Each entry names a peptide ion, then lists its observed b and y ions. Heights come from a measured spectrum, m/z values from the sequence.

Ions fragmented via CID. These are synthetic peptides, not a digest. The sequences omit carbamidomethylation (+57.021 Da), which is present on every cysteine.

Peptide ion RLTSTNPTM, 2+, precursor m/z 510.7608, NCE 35
436.235 10000 (b_8++), 673.363 8096 (b_6), 348.159 5713 (y_3),
871.463 3333 (b_8), 385.711 714 (b_7++), 559.320 714 (b_5),
150.058 476 (y_1), 462.202 476 (y_4), 371.240 238 (b_3)

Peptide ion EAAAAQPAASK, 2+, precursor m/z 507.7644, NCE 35
473.272 10000 (y_5), 601.330 6079 (y_6), 672.367 5269 (y_7),
407.725 1892 (y_9++), 234.145 1757 (y_2), 743.405 1487 (y_8),
343.161 1081 (b_4), 542.257 1081 (b_6), 814.442 1081 (y_9),
201.087 946 (b_2), 639.310 946 (b_7), 305.182 811 (y_3),
781.384 811 (b_9), 272.124 676 (b_3), 372.206 676 (y_8++),
414.198 676 (b_5), 443.243 540 (y_10++), 376.219 405 (y_4),
336.687 270 (y_7++), 710.347 270 (b_8), 301.169 135 (y_6++)

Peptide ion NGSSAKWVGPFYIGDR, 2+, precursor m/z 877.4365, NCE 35
924.457 10000 (y_8), 1209.605 7539 (y_10), 1023.526 5229 (y_9),
867.436 4768 (y_7), 830.416 3384 (b_8), 731.347 2307 (b_7),
791.904 1384 (y_14++), 704.872 1230 (y_12++), 732.867 1230 (b_14++),
1337.700 1230 (y_11), 669.354 1077 (y_11++), 820.415 1077 (y_15++),
545.268 923 (b_6), 770.383 769 (y_6), 1579.754 769 (b_15),
347.167 615 (y_3), 460.251 615 (y_4), 1294.621 615 (b_12),
1407.706 615 (b_13), 1408.737 615 (y_12), 417.173 461 (b_5),
623.315 461 (y_5), 748.388 461 (y_13++), 984.490 461 (b_10),
647.814 308 (b_12++), 790.381 308 (b_15++), 887.437 308 (b_9),
1495.769 308 (y_13), 1131.558 154 (b_11)

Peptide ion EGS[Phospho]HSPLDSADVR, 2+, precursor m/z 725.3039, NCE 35
274.187 10000 (y_2), 547.283 8501 (y_5), 872.447 5200 (y_8),
548.773 2500 (y_10++), 662.310 2500 (y_6), 959.479 2400 (y_9),
632.272 2000 (y_11++), 903.324 1400 (b_8), 1061.394 1400 (b_10),
660.783 1300 (y_12++), 1176.421 1200 (b_11), 788.297 1100 (b_7),
480.243 900 (y_9++), 1275.489 700 (b_12), 578.161 600 (b_5),
394.652 500 (b_7++), 389.214 400 (y_3), 460.251 400 (y_4),
531.200 300 (b_10++), 638.248 300 (b_12++), 775.394 300 (y_7),
990.356 300 (b_9), 388.201 200 (y_7++), 491.129 200 (b_4),
452.166 100 (b_8++)

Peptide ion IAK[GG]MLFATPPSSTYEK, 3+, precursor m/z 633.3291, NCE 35
454.722 10000 (y_8++), 627.298 4900 (y_5), 908.436 3401 (y_8),
495.776 2600 (b_8++), 990.544 2200 (b_8), 811.383 1500 (y_7),
505.245 700 (y_9++), 445.252 600 (b_7++), 671.391 600 (b_5),
889.496 600 (b_7), 614.298 500 (y_11++), 818.459 500 (b_6),
427.266 400 (b_3), 439.219 300 (y_3), 544.302 300 (b_9++),
857.429 300 (y_14++), 1009.484 300 (y_9), 185.128 200 (b_2),
314.153 200 (y_5++), 540.266 200 (y_4), 558.307 200 (b_4),
730.384 200 (b_13++), 876.437 200 (b_15++), 592.828 100 (b_10++),
736.361 100 (y_13++)

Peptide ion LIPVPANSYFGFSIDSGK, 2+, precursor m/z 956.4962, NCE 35
843.412 10000 (y_16++), 745.352 3101 (y_14++), 1489.696 1500 (y_14),
810.399 200 (y_8), 1685.817 200 (y_16), 423.297 100 (b_4),
606.309 100 (y_6)